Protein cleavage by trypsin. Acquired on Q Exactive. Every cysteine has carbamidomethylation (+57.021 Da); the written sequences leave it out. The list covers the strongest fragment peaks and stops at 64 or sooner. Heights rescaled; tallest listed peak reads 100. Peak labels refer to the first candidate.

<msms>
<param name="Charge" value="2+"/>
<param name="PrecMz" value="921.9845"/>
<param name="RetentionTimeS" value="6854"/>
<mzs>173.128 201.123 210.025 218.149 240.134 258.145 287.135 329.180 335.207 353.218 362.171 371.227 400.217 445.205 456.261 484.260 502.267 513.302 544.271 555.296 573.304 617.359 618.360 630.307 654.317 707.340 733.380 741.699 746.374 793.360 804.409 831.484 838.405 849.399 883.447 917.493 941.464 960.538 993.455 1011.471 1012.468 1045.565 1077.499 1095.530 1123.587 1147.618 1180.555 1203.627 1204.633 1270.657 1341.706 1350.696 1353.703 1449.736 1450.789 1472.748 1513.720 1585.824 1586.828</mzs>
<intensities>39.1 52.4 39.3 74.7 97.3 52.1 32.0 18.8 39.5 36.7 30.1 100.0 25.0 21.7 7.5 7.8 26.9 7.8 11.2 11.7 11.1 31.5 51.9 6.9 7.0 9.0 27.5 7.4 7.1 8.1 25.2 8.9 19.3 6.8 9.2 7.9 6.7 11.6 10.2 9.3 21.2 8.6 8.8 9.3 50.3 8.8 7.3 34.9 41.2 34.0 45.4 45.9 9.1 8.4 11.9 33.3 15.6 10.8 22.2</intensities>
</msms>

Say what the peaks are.
- 218.149: y2
- 617.359: y6
- 831.484: y8
- 960.538: y9
- 1123.587: y10
- 1270.657: y11
- 1341.706: y12
- 1472.748: y13
- 1585.824: y14
- 258.145: b2
- 371.227: b3
- 502.267: b4
- 573.304: b5
- 883.447: b7
- 1012.468: b8
- 201.123: y2-NH3
- 513.302: y5-NH3
- 240.134: b2-H2O
- 353.218: b3-H2O
- 484.260: b4-H2O
- 555.296: b5-H2O
- 1095.530: b9-H2O
- 804.409: b14-H2O++
- 287.135: internal-SQA
- 329.180: internal-ISQ
- 400.217: internal-ISQA

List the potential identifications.
EKLMAFYETISQAIKA, 99%

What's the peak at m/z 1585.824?
The ion y14 accounts for m/z 1585.824: the last 14 residues (LMAFYETISQAIKA), charge 1+.

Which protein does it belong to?
Apolipoprotein A-I (APOA1, B5XBH3), residues 247 to 262.

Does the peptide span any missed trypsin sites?
Yes: after K2 and K15 (2 in all).

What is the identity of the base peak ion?
The peak at m/z 371.227 belongs to b3, i.e. the first 3 residues (EKL), charge 1+.